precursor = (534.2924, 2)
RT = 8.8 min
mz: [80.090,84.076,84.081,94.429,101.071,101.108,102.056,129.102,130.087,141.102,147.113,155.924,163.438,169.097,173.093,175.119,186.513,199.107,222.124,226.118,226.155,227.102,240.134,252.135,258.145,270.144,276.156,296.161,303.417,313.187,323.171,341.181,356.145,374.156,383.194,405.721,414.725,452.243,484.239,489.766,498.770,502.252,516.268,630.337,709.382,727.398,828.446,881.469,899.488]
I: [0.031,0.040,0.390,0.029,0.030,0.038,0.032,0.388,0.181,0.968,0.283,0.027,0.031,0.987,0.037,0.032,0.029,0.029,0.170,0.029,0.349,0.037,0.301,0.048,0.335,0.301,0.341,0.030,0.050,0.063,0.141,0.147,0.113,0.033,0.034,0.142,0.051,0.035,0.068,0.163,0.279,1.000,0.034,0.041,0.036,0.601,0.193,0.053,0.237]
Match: APATPKPEEK
Probability: 99%
Cleavages seen: 7 of 9
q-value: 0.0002
Neutral mass: 1066.570 Da
Order taken from the database: P5-K6, P7-E8
Marked peaks:
m/z 84.081: imm K-NH3
m/z 101.108: imm K
m/z 102.056: imm E
m/z 129.102: y1-H2O
m/z 130.087: y1-NH3
m/z 141.102: a2
m/z 147.113: y1
m/z 169.097: b2
m/z 173.093: internal AT
m/z 199.107: internal TP
m/z 222.124: b3-H2O
m/z 226.155: internal PK
m/z 227.102: internal PE
m/z 240.134: b3
m/z 252.135: internal PAT-H2O
m/z 258.145: y2-H2O
m/z 270.144: internal PAT
m/z 276.156: y2
m/z 313.187: a4
m/z 323.171: b4-H2O
m/z 341.181: b4
m/z 356.145: internal PEE
m/z 405.721: y7-H2O²⁺
m/z 414.725: y7²⁺
m/z 484.239: y4-H2O
m/z 489.766: y9-H2O²⁺
m/z 498.770: y9²⁺
m/z 502.252: y4
m/z 709.382: y6-H2O
m/z 727.398: y6
m/z 828.446: y7
m/z 881.469: y8-H2O
m/z 899.488: y8

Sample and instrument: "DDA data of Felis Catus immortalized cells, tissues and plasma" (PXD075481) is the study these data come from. The sample was taken from Felis catus. Peptides were produced with trypsin as the protease. Which instrument and fragmentation? Q Exactive HF and HCD.